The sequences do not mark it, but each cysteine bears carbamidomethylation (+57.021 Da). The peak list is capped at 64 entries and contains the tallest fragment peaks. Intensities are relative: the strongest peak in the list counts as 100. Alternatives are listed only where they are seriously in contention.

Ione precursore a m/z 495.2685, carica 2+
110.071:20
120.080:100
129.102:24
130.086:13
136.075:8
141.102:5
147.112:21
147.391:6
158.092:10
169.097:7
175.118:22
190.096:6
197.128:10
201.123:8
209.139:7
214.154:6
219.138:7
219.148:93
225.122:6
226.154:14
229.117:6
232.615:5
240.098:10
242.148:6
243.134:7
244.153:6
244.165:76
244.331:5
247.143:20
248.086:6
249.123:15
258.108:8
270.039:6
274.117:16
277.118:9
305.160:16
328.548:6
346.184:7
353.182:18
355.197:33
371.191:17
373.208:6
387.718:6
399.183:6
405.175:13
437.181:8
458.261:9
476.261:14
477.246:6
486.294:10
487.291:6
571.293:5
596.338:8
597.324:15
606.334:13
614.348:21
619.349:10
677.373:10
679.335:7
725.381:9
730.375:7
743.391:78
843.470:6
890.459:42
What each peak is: Imm-F (120.080) | a2 (219.148) | y6 (743.391) | y2 (244.165) | y7 (890.459) | y3-H2O (355.197) | y1-H2O (129.102) | y5 (614.348) | y1 (147.112) | b2 (247.143) | internal EQL-H2O (353.182) | internal EQL (371.191) | internal FE-CO (249.123) | y5-NH3 (597.324) | y2-H2O (226.154) | y1-NH3 (130.086) | internal FEQ (405.175) | y4 (486.294) | internal EQ-H2O (240.098) | y6-H2O (725.381) | internal FE (277.118) | internal EQ (258.108) | y5-H2O (596.338) | internal LE (243.134) | y3 (373.208) | internal QL (242.148) | internal QL-CO (214.154) | internal LE-H2O (225.122)
Leading candidate: VFEQLEPK, 0.99
Mods: none
Precursor mass error: -0.5 ppm
Bond coverage: 7 of 7
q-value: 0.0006
Source protein: VWFA domain-containing protein (Fjoh_2058, A5FI82)
Residues: 584-591
Precursor neutral mass: 988.522 Da
Order not fixed by the main ion series: none

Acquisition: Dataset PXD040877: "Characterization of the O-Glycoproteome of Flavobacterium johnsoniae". The sample originates from Flavobacterium johnsoniae UW101. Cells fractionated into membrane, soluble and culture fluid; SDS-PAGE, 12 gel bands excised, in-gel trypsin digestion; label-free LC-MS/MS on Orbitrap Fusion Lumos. Sample conditions: strain: UW101; extract: SDS-PAGE gel bands, trypsin digest. Digested with trypsin. These spectra were measured on Orbitrap Fusion Lumos.